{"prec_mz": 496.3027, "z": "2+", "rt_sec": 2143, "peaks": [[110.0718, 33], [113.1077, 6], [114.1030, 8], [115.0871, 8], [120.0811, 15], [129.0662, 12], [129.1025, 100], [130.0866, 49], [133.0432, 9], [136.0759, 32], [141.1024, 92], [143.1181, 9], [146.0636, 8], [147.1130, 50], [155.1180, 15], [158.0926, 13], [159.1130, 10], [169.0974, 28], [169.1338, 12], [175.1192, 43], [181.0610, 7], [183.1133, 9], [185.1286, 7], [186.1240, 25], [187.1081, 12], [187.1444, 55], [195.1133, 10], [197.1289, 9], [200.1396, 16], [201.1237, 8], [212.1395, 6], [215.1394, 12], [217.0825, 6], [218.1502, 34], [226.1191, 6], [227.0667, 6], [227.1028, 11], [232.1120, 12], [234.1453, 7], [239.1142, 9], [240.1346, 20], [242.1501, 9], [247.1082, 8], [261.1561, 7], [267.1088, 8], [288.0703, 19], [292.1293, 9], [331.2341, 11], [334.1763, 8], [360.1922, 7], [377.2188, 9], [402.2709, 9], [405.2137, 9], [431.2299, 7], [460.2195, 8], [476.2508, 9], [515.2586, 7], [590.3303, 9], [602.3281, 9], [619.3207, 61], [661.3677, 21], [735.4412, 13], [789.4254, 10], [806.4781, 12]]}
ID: K[Carbamidomethyl]AYGLALAK (possible); alternatively [Carbamidomethyl]-KAYGLALAK (unlikely)
Too few site-determining ions to place the modification firmly.
Observed mass: 990.591 Da
Peak labels (top candidate):
129.1025: y1-H2O
130.0866: y1-NH3
136.0759: imm Y
147.1130: y1
200.1396: y2-H2O
201.1237: y2-NH3
218.1502: y2
240.1346: b2-NH3
242.1501: int(GLA)
292.1293: int(AYG)
331.2341: y3
334.1763: int(YGL)
402.2709: y4
405.2137: int(AYGL)
460.2195: b4-NH3
590.3303: b5
661.3677: b6
735.4412: y7
806.4781: y8

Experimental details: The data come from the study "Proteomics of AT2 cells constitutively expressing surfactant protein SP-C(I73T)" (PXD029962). Sample origin: Mus musculus. The sample: strain: C57BL/6J; material: isolated lung alveolar type 2 cells; genotype: wild type (WT/CreERT). The peptides result from digestion with trypsin. Setup: Q Exactive HF, HCD.